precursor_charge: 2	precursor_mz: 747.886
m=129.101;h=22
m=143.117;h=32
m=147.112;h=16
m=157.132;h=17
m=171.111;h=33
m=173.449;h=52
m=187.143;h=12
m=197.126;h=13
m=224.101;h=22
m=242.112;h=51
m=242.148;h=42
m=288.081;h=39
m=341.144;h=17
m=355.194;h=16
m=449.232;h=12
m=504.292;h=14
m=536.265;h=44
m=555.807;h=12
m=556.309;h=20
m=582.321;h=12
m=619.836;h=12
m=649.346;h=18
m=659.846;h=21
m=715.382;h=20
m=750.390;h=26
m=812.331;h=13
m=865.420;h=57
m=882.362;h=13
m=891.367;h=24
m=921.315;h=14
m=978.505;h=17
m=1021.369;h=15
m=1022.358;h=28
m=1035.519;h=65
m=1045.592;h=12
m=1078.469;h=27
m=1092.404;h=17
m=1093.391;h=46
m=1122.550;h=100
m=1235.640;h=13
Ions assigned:
ion	m/z
y(1) +K	147.112
y(4) +SQS	449.232
y(5) +S	536.265
y(6) +I	649.346
y(7) +T	750.390
y(8) +D	865.420
y(9) +L	978.505
y(10) +G	1035.519
y(11) +S	1122.550
y(12) +L	1235.640
y(1)-18	129.101
y(13)-18^2+	659.846
b(3)-18	242.112
b(4)-18	355.194
internal GL-28	143.117
internal GL	171.111
Best candidate: ASTLSGLDTISSQSK
Probability correct: 0.99
Also possible: none close
Chemical formula: C61H107N17O26 | Bond coverage: 10 of 14 | Observed mass: 1493.757 Da | Residues whose order the peaks leave open: A1-T3, S12-S14

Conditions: Recorded for this sample: material: cell lysate; treatment: vehicle (DMSO); time: 4 h. Cleaved with trypsin. Mass spectrometer used: Orbitrap Fusion.